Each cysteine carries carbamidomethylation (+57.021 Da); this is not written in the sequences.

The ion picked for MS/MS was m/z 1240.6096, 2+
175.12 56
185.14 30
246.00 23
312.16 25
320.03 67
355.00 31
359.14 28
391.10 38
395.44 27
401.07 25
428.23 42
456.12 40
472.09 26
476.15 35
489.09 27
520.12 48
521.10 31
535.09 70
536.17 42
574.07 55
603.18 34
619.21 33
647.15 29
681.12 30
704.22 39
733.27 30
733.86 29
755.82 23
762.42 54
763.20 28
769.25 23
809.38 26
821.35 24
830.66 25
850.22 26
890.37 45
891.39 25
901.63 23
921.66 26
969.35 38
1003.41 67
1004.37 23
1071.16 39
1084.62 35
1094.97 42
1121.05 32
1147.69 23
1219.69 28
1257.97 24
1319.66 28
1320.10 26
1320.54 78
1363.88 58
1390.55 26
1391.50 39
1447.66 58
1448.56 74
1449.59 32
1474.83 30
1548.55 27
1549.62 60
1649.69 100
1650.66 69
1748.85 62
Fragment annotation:
m/z 175.12: y1
m/z 246.00: y2
m/z 535.09: y5
m/z 762.42: y7
m/z 890.37: y8
m/z 1003.41: y9
m/z 1319.66: y12
m/z 1390.55: y13
m/z 1447.66: y14
m/z 1548.55: y15
m/z 1649.69: y16
m/z 1748.85: y17
m/z 603.18: b6
m/z 359.14: y3-H2O
m/z 185.14: a2
m/z 891.39: y8 iso1
m/z 1004.37: y9 iso1
m/z 1650.66: y16 iso1
Sequences that fit:
1. VIFGDAEVTTGASNDLQQVTGMAR, probability 99%
Precursor error: +1.3 ppm
Intensity explained: 34%
Bonds covered: 13 of 23
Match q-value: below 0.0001
Protein: ATP-dependent zinc metalloprotease FtsH (ftsH, Q10W04)
Protein positions: 498-521
Organism: Trichodesmium erythraeum
Neutral mass: 2479.205 Da
Residues the ladder does not order: V1-A6, S13-D15, Q18-V19, T20-M22

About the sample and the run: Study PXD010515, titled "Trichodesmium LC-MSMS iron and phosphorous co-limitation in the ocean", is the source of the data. The sample derives from Trichodesmium erythraeum IMS101. Sample details: strain: IMS101. The peptides come from proteins digested with trypsin. The mass spectrometer was Orbitrap Fusion. Expect fragment mass errors of up to 0.5 m/z.